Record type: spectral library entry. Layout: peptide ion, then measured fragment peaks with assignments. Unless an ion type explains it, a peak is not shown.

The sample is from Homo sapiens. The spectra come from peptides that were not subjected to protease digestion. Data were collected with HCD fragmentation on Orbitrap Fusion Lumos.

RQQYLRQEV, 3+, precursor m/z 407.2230
- m/z = 118.086, ab = 15, label = y1
- m/z = 136.076, ab = 100, label = Y immonium
- m/z = 268.140, ab = 8, label = b2-NH3
- m/z = 285.167, ab = 24, label = b2
- m/z = 385.232, ab = 14, label = a3
- m/z = 413.226, ab = 60, label = b3
- m/z = 414.727, ab = 10, label = b6-NH3++
- m/z = 423.240, ab = 21, label = b6++
- m/z = 478.756, ab = 8, label = b7-NH3++
- m/z = 487.269, ab = 15, label = b7++
- m/z = 514.263, ab = 9, label = y4-NH3
- m/z = 531.290, ab = 25, label = y4
- m/z = 543.276, ab = 13, label = b8-NH3++
- m/z = 548.294, ab = 13, label = a4
- m/z = 551.791, ab = 39, label = b8++
- m/z = 576.289, ab = 20, label = b4
- m/z = 644.374, ab = 29, label = y5
- m/z = 807.436, ab = 16, label = y6
Estimated confidence: confident

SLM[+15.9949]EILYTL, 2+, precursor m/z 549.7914
- m/z = 132.102, ab = 56, label = y1
- m/z = 136.076, ab = 53, label = Y immonium
- m/z = 173.128, ab = 45, label = a2
- m/z = 201.123, ab = 15, label = b2
- m/z = 215.139, ab = 15, label = y2-H2O
- m/z = 233.149, ab = 100, label = y2
- m/z = 378.202, ab = 20, label = y3-H2O
- m/z = 390.169, ab = 31, label = LM[+15.9949]E internal
- m/z = 477.199, ab = 23, label = b4
- m/z = 572.274, ab = 21, label = b5-H2O
- m/z = 590.286, ab = 42, label = b5
- m/z = 685.358, ab = 14, label = b6-H2O
- m/z = 703.370, ab = 24, label = b6
Estimated confidence: confident

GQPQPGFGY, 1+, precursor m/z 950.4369
- m/z = 120.081, ab = 4, label = F immonium
- m/z = 155.081, ab = 9, label = PG internal
- m/z = 177.102, ab = 2, label = GF-CO internal
- m/z = 182.081, ab = 2, label = y1
- m/z = 186.087, ab = 5, label = b2
- m/z = 198.124, ab = 3, label = QP-CO internal
- m/z = 205.097, ab = 3, label = GF internal
- m/z = 226.119, ab = 25, label = QP internal
- m/z = 239.102, ab = 4, label = y2
- m/z = 283.140, ab = 3, label = b3
- m/z = 302.150, ab = 15, label = PGF internal
- m/z = 359.171, ab = 10, label = PGFG internal
- m/z = 380.193, ab = 4, label = PQPG internal
- m/z = 386.171, ab = 8, label = y3
- m/z = 425.182, ab = 2, label = y4-H2O
- m/z = 443.192, ab = 3, label = y4
- m/z = 491.225, ab = 2, label = b5-NH3
- m/z = 527.261, ab = 3, label = PQPGF internal
- m/z = 540.245, ab = 100, label = y5
- m/z = 584.283, ab = 2, label = PQPGFG internal
- m/z = 712.342, ab = 2, label = b7
- m/z = 748.330, ab = 4, label = y7-NH3
- m/z = 765.356, ab = 10, label = y7
Estimated confidence: confident

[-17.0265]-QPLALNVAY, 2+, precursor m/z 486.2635
- m/z = 136.076, ab = 46, label = Y immonium
- m/z = 181.097, ab = 17, label = a2
- m/z = 182.081, ab = 93, label = y1
- m/z = 209.092, ab = 32, label = b2
- m/z = 214.119, ab = 12, label = NV internal
- m/z = 228.134, ab = 22, label = LN internal
- m/z = 253.118, ab = 18, label = y2
- m/z = 285.154, ab = 11, label = NVA internal
- m/z = 294.181, ab = 48, label = a3
- m/z = 299.171, ab = 17, label = ALN internal
- m/z = 322.175, ab = 13, label = b3
- m/z = 327.202, ab = 18, label = LNV internal
- m/z = 365.219, ab = 22, label = a4
- m/z = 393.213, ab = 100, label = b4
- m/z = 398.240, ab = 17, label = ALNV internal
- m/z = 412.255, ab = 12, label = LALN internal
- m/z = 506.297, ab = 48, label = b5
- m/z = 620.340, ab = 22, label = b6
- m/z = 719.409, ab = 70, label = b7
Estimated confidence: confident

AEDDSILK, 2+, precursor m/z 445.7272
- m/z = 129.102, ab = 9, label = y1-H2O
- m/z = 130.086, ab = 6, label = y1-NH3
- m/z = 147.113, ab = 15, label = y1
- m/z = 173.092, ab = 72, label = a2
- m/z = 201.087, ab = 28, label = b2
- m/z = 242.186, ab = 4, label = y2-H2O
- m/z = 260.197, ab = 29, label = y2
- m/z = 300.083, ab = 7, label = DDS-H2O internal
- m/z = 318.093, ab = 15, label = DDS internal
- m/z = 373.281, ab = 5, label = y3
- m/z = 429.233, ab = 6, label = DSIL internal
- m/z = 431.177, ab = 12, label = DDSI internal
- m/z = 460.313, ab = 15, label = y4
- m/z = 575.340, ab = 18, label = y5
- m/z = 690.367, ab = 100, label = y6
- m/z = 801.399, ab = 13, label = y7-H2O
- m/z = 819.410, ab = 30, label = y7
Estimated confidence: confident